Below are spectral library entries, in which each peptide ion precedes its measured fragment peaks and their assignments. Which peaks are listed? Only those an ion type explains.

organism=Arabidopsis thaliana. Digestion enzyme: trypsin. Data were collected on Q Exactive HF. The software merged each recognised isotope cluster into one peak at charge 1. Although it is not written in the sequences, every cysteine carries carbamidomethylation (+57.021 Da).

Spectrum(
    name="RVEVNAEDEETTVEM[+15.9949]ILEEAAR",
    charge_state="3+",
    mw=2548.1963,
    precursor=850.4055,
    peak_list=[(175.119,166,"y1"),(201.124,61,"internal-TV"),(229.119,59,"internal-VE"),(245.077,114,"internal-ED"),(246.157,174,"y2"),(277.085,105,"internal-EM[+15.9949]"),(317.193,203,"y3"),(356.108,28,"internal-EDE-H2O"),(372.159,55,"internal-EM[+15.9949]I-H2O"),(374.118,107,"internal-EDE"),(376.154,58,"internal-VEM[+15.9949]"),(385.220,85,"b3"),(390.169,46,"internal-EM[+15.9949]I"),(446.235,373,"y4"),(484.289,107,"b4"),(557.268,41,"y5-H2O"),(575.278,636,"y5"),(598.328,168,"b5"),(670.354,53,"y6-H2O"),(688.363,879,"y6"),(798.409,419,"b7"),(801.450,337,"y7"),(884.484,109,"y8-CH4SO"),(913.438,527,"b8"),(948.481,292,"y8"),(1013.525,536,"y9-CH4SO"),(1042.479,647,"b9"),(1059.505,131,"y9-H2O"),(1077.523,999,"y9"),(1112.589,158,"y10-CH4SO"),(1143.527,77,"b20-H2O²⁺"),(1171.525,720,"b10"),(1176.590,307,"y10"),(1213.648,95,"y11-CH4SO"),(1254.554,284,"b11-H2O"),(1272.565,347,"b11"),(1277.639,140,"y11"),(1355.606,970,"b12-H2O"),(1373.613,221,"b12"),(1378.687,91,"y12"),(1454.675,325,"b13-H2O"),(1472.687,138,"b13"),(1748.764,72,"b15")]
)
Reliability: 99%

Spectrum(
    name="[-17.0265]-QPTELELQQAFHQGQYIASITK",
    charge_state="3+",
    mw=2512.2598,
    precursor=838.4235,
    peak_list=[(181.097,52,"a2"),(197.129,17,"internal-IT-H2O"),(203.102,58,"internal-TE-CO"),(209.092,113,"b2"),(213.087,90,"internal-TE-H2O"),(215.139,42,"internal-IT"),(225.124,17,"internal-EL-H2O"),(230.150,31,"y2-H2O"),(231.098,387,"internal-TE"),(242.149,29,"internal-LQ"),(243.133,67,"internal-EL"),(248.161,160,"y2"),(282.145,59,"a3"),(292.129,68,"b3-H2O"),(310.139,161,"b3"),(344.181,115,"internal-TEL"),(361.245,36,"y3"),(370.209,18,"internal-LQQ"),(373.205,17,"internal-ASIT"),(411.187,158,"a4"),(421.171,234,"b4-H2O"),(439.182,615,"b4"),(448.276,109,"y4"),(473.224,27,"internal-TELE"),(519.313,119,"y5"),(524.271,38,"a5"),(534.257,61,"b5-H2O"),(552.267,267,"b5"),(663.293,46,"b6-H2O"),(681.308,163,"b6"),(795.465,58,"y7"),(851.441,85,"y15-H2O²⁺"),(980.541,103,"y9"),(1029.544,39,"y18-NH3²⁺"),(1091.565,24,"y10-NH3"),(1093.549,62,"a10"),(1102.573,33,"y19²⁺"),(1108.598,147,"y10"),(1121.542,30,"b10"),(1245.657,298,"y11"),(1392.729,185,"y12"),(1463.761,252,"y13"),(1573.801,279,"y14-H2O"),(1591.819,184,"y14"),(1702.860,389,"y15-NH3"),(1719.879,251,"y15"),(1814.952,42,"y16-H2O"),(1832.964,779,"y16"),(1943.994,356,"y17-H2O"),(1962.007,999,"y17"),(2075.088,593,"y18"),(2305.177,48,"y20")]
)
Reliability: 99%

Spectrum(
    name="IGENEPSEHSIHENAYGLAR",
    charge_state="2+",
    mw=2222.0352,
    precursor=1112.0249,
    peak_list=[(175.119,11,"y1"),(416.261,13,"y4"),(543.240,15,"b5"),(579.324,10,"y5"),(764.406,20,"y7"),(893.445,21,"y8"),(993.425,21,"b9"),(1030.505,57,"y9"),(1080.462,15,"b10"),(1103.022,40,"precursor-H2O²⁺"),(1103.515,72,"precursor-NH3²⁺"),(1143.591,20,"y10"),(1193.541,19,"b11"),(1230.623,42,"y11"),(1330.598,12,"b12"),(1367.679,41,"y12"),(1680.807,196,"y15"),(1791.836,16,"y16-H2O"),(1809.852,14,"y16"),(1923.890,32,"y17"),(2109.956,24,"y19"),(2223.038,999,"precursor")]
)
Reliability: 99%

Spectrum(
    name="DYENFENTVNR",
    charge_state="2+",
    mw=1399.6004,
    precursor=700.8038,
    peak_list=[(102.055,39,"imm. E"),(120.081,138,"imm. F"),(136.076,145,"imm. Y"),(173.128,61,"internal-TV-CO"),(175.119,98,"y1"),(201.123,44,"internal-TV"),(216.098,29,"internal-NT"),(226.082,57,"internal-EN-H2O"),(244.093,66,"internal-EN"),(251.102,999,"a2"),(279.097,335,"b2"),(289.162,146,"y2"),(293.112,38,"internal-YE"),(388.230,96,"y3"),(391.160,30,"internal-ENF"),(408.139,112,"b3"),(489.279,119,"y4"),(522.180,59,"b4"),(586.294,45,"y5-NH3"),(603.321,251,"y5"),(714.353,39,"y6-H2O"),(715.340,48,"y6-NH3"),(732.363,411,"y6"),(862.410,31,"y7-NH3"),(879.430,303,"y7"),(976.449,116,"y8-NH3"),(993.474,377,"y8"),(1122.516,222,"y9")]
)
Reliability: 90%